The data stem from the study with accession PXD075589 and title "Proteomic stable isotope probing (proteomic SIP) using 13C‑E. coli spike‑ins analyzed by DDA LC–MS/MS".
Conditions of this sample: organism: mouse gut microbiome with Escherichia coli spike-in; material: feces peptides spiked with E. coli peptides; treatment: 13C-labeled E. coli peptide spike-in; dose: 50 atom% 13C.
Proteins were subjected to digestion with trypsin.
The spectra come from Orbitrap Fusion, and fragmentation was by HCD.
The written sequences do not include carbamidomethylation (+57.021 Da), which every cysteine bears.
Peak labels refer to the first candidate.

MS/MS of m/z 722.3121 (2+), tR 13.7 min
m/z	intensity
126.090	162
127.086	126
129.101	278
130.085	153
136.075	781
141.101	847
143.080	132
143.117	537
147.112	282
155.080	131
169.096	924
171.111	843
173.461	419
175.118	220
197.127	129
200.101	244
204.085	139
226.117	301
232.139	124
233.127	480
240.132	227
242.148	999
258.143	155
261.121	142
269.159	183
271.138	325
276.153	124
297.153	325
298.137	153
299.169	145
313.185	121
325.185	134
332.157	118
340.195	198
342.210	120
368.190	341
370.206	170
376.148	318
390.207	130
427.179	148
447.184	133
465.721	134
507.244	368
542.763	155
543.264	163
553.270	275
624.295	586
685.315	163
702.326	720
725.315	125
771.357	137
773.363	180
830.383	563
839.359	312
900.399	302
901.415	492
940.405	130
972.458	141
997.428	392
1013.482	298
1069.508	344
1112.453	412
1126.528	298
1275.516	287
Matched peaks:
175.12 y1 +R
390.21 y3 +QS
553.27 y4 +Y
725.32 y6 +GD
839.36 y7 +N
940.41 y8 +T
997.43 y9 +G
1112.45 y10 +D
1275.52 y11 +Y
169.10 b2 +AP
332.16 b3 +Y
447.18 b4 +D
141.10 a2
376.15 internal PYD
136.08 imm Y
Ranking: {"APYDGTNGDYQSR": "99%"}
Modifications: none | Elemental formula: C60H86N18O24 | Monoisotopic mass: 1442.6062 Da | Matched intensity: 29% | Bonds covered: 9 of 12 | Residues whose order the peaks leave open: A1-P2, G8-D9, Q11-S12